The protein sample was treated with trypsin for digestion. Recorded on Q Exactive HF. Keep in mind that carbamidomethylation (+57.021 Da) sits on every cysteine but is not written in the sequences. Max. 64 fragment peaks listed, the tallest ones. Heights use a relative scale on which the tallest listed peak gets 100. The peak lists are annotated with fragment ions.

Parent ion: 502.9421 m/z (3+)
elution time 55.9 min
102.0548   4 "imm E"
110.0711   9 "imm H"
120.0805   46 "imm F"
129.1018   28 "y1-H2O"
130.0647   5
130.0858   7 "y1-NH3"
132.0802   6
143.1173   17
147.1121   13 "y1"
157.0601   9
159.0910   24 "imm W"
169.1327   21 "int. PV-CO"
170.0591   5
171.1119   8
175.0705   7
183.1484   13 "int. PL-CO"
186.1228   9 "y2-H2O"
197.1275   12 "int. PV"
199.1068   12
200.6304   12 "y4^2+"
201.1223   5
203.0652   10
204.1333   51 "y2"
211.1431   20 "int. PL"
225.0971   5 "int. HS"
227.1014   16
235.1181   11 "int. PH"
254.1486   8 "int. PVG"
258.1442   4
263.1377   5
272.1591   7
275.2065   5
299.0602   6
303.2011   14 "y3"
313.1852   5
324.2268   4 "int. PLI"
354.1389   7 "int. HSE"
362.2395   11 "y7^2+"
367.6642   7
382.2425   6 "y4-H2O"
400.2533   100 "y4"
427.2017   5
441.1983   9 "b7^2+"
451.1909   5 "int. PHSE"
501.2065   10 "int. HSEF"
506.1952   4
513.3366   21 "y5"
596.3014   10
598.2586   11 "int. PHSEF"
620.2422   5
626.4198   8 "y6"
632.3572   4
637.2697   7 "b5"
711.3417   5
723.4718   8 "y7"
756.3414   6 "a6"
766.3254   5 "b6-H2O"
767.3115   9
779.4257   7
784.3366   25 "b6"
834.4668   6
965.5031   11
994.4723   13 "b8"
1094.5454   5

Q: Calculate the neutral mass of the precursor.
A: Evaluating 3 × (m/z − 1.00728) gives 1505.804 Da.

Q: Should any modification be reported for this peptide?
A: Modifications to report: none.

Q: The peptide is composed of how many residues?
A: It contains 13 residues.

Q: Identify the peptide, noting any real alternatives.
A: WPHSEFPLIPVGK [secure]